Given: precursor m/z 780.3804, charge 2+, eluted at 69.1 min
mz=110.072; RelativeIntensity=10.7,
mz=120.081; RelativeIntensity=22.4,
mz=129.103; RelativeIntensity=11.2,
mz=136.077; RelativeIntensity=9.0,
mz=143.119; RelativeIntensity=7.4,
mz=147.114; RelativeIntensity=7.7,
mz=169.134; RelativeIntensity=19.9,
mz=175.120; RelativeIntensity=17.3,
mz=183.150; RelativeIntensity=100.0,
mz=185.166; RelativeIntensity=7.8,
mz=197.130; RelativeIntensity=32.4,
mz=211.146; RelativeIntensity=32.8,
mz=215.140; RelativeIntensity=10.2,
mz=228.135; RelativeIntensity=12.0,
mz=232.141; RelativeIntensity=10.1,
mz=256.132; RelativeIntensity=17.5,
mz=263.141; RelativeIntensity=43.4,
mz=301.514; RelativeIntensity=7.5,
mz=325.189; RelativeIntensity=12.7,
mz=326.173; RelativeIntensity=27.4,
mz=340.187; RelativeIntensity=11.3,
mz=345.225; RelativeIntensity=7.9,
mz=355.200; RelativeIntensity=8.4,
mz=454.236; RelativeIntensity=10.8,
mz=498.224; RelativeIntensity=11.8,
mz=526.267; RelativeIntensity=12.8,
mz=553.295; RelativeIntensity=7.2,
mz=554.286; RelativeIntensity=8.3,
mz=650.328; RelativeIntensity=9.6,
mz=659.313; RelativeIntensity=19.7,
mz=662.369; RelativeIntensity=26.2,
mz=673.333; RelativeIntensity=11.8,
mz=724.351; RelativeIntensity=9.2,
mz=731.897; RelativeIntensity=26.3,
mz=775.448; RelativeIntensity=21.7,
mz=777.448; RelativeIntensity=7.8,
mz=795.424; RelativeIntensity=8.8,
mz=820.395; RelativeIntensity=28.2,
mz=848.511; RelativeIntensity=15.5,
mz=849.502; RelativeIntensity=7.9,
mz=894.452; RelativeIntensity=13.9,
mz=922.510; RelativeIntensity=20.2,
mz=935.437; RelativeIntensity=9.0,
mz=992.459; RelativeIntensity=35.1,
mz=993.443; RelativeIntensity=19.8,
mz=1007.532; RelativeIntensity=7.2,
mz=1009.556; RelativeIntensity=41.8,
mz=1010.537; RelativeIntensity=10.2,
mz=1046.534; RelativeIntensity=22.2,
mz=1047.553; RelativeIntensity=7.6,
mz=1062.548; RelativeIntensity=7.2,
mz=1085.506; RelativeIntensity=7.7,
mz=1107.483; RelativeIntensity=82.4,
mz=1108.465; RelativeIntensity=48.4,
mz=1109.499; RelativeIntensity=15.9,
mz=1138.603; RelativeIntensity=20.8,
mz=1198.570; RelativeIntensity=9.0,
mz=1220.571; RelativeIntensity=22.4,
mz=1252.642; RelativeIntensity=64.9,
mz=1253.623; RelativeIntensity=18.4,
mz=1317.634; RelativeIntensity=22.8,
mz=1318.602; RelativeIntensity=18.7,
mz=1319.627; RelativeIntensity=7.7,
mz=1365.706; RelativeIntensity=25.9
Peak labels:
ion	m/z
imm(F)	120.081
imm(Y)	136.077
y1+	175.120
a2+	215.140
int. PID	326.173
b3+	340.187
int. PIDGD	498.224
y4+	526.267
y11++	659.313
y5+	673.333
y6+	820.395
y7+	935.437
y8+	992.459
y9+	1107.483
y10+	1220.571
y11+	1317.634
Candidates:
#1 [+27.9949]-TIPIDGDFFSYTR, probability 0.85
#2 something unlisted, probability 0.15
PTMs: formylation on the N-terminus; Formula: C72H102N16O23; Error: +10.2 ppm; Cleavages seen: 9 of 12; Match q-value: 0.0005; Species: Homo sapiens; Precursor neutral mass: 1558.746 Da

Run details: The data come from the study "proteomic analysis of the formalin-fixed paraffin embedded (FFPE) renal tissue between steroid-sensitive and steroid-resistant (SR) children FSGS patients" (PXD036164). Sampled organism(s): Homo sapiens. Recorded for this sample: material: kidney biopsy, formalin-fixed paraffin-embedded; clinical group: focal segmental glomerulosclerosis (children). Proteolysis: trypsin. Mass spectrometer: Q Exactive HF. Fragmentation method: HCD.